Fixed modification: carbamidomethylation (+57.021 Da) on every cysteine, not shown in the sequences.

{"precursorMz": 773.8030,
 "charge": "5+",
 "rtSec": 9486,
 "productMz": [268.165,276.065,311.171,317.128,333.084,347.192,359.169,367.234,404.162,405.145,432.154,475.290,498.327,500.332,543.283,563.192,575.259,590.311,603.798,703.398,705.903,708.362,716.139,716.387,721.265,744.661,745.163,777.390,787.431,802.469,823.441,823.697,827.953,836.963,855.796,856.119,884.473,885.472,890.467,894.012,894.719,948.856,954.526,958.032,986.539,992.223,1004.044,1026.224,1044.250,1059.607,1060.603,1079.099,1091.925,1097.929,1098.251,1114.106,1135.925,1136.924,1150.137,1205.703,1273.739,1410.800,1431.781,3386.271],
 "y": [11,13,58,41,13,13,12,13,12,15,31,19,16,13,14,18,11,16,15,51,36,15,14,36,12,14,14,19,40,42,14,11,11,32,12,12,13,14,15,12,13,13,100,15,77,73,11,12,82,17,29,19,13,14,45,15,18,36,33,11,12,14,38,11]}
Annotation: 347.19 y(3); 475.29 y(4); 590.31 y(5); 703.40 y(6); 802.47 y(7); 268.17 y(7)^3+; 1059.61 y(10); 1273.74 y(12); 1410.80 y(13); 705.90 y(13)^2+; 787.43 y(14)^2+; 836.96 y(15)^2+; 958.03 y(17)^2+; 986.54 y(18)^2+; 1114.11 y(21)^2+; 884.47 y(25)^3+; 954.53 y(27)^3+; 992.22 y(28)^3+; 1044.25 y(30)^3+; 1135.93 y(32)^3+; 575.26 b(6); 827.95 y(15)-H2O^2+; 311.17 b(4)-H2O; 276.07 internal DC; 317.13 internal CGV; 333.08 internal DCG; 367.23 internal GVLP; 405.15 internal SAMD; 432.15 internal DCGV
Interpretation: AVSAMDCGVLPISHEAAAIGEIVYHTLGSIVLDKAEK
Confidence: near certain
PTMs: only the fixed ones | Formula: C170H278N44O54S2 | Theoretical neutral mass: 3863.9801 Da | Mass error: -0.4 ppm | Intensity explained: 60% | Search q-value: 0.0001 | Protein match: Class II aldolase/adducin N-terminal domain-containing protein (NEMVEDRAFT_v1g204900, A7S0I0) | Residues: 333-369 | Residues the ladder does not order: A1-M5, G8-V9, P11-I12, S13-A16, A17-I19, E21-I22, T26-L27, G28-I30, A35-K37

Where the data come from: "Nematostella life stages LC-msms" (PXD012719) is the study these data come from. Sample species: Nematostella vectensis. Proteins were subjected to digestion with trypsin. Acquired on Q Exactive with HCD.